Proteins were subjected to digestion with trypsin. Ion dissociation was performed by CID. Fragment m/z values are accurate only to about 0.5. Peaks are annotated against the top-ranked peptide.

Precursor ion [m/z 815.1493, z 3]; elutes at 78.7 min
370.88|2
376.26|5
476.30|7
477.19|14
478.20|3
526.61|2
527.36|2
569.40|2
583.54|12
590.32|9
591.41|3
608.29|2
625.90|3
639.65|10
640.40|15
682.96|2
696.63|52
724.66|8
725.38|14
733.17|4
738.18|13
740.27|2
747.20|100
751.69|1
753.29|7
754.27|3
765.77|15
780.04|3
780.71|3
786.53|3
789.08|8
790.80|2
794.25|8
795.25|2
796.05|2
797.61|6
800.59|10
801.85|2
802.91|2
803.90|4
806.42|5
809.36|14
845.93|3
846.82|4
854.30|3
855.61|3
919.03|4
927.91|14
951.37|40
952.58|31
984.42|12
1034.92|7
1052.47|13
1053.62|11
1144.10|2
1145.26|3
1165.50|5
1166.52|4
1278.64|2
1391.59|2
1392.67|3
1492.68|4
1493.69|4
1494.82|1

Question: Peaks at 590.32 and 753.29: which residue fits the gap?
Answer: The match is tyrosine (Y): gap 162.97, residue mass 163.06.

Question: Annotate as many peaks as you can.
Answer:
* 376.26 = y1 +K(tmt)
* 477.19 = y2 +T
* 590.32 = y3 +I
* 753.29 = y4 +Y
* 854.30 = y5 +T
* 951.37 = y6 +P
* 476.30 = y6^2+
* 1052.47 = y7 +T
* 740.27 = b4
* 696.63 = b10^2+
* 1492.68 = b11 +T
* 747.20 = b11^2+
* 845.93 = b13^2+ +PT
* 927.91 = b14^2+ +Y
* 984.42 = b15^2+ +I
* 800.59 = y12-NH3^2+
* 583.54 = y8^2+ or b8^2+
* 639.65 = b9^2+ or y9^2+
* 738.18 = b11-H2O^2+ or b11-NH3^2+
* 478.20 = y2 iso1
* 591.41 = y3 iso1
* 754.27 = y4 iso1
* 1053.62 = y7 iso1
* 1493.69 = b11 iso1

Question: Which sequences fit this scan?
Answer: (tmt)-RQPESPLQLLTPTYITK(tmt) (prob. 99%)

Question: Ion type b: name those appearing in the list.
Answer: b4, b10, b11, b13, b14 and b15.

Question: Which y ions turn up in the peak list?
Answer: y1, y2, y3, y4, y5, y6 and y7.